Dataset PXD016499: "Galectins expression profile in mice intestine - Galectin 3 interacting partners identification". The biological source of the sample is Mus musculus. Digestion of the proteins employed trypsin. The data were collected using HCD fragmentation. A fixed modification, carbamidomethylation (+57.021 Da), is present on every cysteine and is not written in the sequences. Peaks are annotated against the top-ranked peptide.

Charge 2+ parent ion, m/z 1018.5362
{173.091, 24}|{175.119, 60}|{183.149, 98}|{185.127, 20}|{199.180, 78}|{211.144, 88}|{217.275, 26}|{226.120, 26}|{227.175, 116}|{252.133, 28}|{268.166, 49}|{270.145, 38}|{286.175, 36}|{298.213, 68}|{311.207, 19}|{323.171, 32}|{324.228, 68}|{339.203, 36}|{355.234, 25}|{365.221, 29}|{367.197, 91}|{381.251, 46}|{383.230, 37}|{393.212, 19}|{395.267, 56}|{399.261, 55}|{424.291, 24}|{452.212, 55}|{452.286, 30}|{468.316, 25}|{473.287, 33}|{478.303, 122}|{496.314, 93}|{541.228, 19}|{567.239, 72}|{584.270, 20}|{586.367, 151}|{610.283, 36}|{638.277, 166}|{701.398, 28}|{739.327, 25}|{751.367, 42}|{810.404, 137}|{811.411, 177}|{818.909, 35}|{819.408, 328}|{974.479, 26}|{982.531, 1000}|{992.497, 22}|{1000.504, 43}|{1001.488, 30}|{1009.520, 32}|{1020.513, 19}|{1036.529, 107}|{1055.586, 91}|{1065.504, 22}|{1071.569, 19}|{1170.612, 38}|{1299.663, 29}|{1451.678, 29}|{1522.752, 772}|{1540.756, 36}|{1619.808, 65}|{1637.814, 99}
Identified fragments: 173.091: internal-AT, 175.119: y1, 185.127: internal-LA, 199.180: a2, 227.175: b2, 252.133: internal-ATP-H2O, 268.166: internal-LAT-H2O, 270.145: internal-ATP, 286.175: internal-LAT, 298.213: b3, 381.251: b4-H2O, 383.230: internal-LATP, 399.261: b4, 468.316: a5, 473.287: y4, 478.303: b5-H2O, 496.314: b5, 586.367: y5, 701.398: y6, 810.404: y15-H2O++, 819.408: y15++, 1055.586: y10, 1170.612: y11, 1299.663: y12, 1522.752: y14-H2O, 1540.756: y14, 1619.808: y15-H2O, 1637.814: y15
Proposed peptide: ILATPP(+15.99)QEDAPSVDIANIR, probability 0.75